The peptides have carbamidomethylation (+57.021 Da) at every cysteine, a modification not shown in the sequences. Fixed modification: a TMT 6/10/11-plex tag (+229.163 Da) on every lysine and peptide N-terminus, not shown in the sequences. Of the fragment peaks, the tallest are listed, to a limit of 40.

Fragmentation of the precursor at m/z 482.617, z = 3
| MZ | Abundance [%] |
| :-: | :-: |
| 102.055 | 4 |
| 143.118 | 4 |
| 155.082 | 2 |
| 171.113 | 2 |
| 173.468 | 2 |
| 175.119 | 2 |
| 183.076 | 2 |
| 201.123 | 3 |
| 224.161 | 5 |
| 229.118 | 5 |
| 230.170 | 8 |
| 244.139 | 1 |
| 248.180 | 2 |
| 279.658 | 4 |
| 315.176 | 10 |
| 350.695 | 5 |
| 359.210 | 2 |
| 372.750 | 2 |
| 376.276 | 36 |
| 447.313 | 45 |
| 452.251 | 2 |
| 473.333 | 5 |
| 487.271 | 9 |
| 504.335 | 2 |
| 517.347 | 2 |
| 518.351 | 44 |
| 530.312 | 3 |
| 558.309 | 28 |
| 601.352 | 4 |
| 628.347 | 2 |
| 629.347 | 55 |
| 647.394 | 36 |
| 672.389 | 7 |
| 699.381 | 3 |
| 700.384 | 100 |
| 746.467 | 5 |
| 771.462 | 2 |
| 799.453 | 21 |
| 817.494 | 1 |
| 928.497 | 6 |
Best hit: EQAAAVEAAK [0.99]
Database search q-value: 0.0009; From protein: Cytoplasmic dynein 2 light intermediate chain 1 (D1BLIC, Q7XA07); Taxon: Chlamydomonas reinhardtii; Observed mass: 1444.829 Da
Interpreted peaks: b5 at 700.384; b4 at 629.347; y2 at 447.313; y3 at 518.351; y1 at 376.276; y4 at 647.394; b3 at 558.309; b6 at 799.453; b2 at 487.271; cleaved tag at 230.170; a5 at 672.389; b7 at 928.497; internal VE at 229.118; y5 at 746.467; y2++ at 224.161; imm. E at 102.055; internal AV-CO at 143.118; a4 at 601.352; a3 at 530.312; internal VE-CO at 201.123; b1 at 359.210; internal AV at 171.113; a6 at 771.462; y6 at 817.494

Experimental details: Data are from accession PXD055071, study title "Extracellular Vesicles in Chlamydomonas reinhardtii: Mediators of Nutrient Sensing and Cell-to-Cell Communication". The sample comes from Chlamydomonas reinhardtii. Experimental condition: material: extracellular vesicles from culture medium. Protease: trypsin. Data were collected with HCD fragmentation on Orbitrap Fusion.